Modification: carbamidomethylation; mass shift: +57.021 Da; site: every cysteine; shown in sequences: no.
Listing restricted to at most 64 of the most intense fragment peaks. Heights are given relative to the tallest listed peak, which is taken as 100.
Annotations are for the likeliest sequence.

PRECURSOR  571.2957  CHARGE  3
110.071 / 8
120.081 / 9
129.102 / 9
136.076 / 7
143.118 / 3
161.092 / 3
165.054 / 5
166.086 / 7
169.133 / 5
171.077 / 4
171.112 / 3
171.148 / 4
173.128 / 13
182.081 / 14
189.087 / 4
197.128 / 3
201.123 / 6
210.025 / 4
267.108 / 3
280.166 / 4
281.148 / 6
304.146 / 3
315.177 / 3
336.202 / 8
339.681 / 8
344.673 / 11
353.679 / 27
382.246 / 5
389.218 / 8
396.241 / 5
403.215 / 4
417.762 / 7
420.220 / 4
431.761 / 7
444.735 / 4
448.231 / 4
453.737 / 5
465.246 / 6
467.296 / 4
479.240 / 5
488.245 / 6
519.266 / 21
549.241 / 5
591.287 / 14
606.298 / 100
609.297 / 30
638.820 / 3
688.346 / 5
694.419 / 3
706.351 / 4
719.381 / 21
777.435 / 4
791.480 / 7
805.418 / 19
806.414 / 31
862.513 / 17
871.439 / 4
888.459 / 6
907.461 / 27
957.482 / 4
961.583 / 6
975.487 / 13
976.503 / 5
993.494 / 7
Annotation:
ion	m/z
y3	448.231
y4	519.266
y5	606.298
y6	719.381
y7	806.414
y8	907.461
b3	336.202
b4	465.246
b6	609.297
b7	706.351
b7++	353.679
b8	805.418
b8++	403.215
b9++	453.737
b10	993.494
b6-H2O	591.287
b7-H2O	688.346
b7-H2O++	344.673
b9-H2O	888.459
b9-H2O++	444.735
b10-H2O	975.487
b10-H2O++	488.245
a2	171.148
internal TS-CO	161.092
internal PV-CO	169.133
internal TS-H2O	171.077
internal VT-CO	173.128
internal TS	189.087
internal PV	197.128
internal VT	201.123
internal HE	267.108
internal SAR	315.177
Imm-H	110.071
Best match: VVHEGSPVTSISARSW
Assignment confidence: firm, 99%
Alternative assignments: none in contention
PTMs: none
Mass error: -2.1 ppm
Bond coverage: 10 of 15
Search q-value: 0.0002
Protein match: WD repeat-containing protein 13 (WDR13, Q9H1Z4)
Position in protein: 347-362
Taxon: Homo sapiens

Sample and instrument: The sample was sourced from Homo sapiens. Sample details: material: prefrontal cortex, sarkosyl-insoluble filament extract; clinical group: FTLD-TDP type C; extract: sarkosyl-insoluble, chymotrypsin digest; fraction: 4. Proteolysis was carried out with chymotrypsin. For these measurements the instrument was Q Exactive Plus and fragmentation was done by HCD.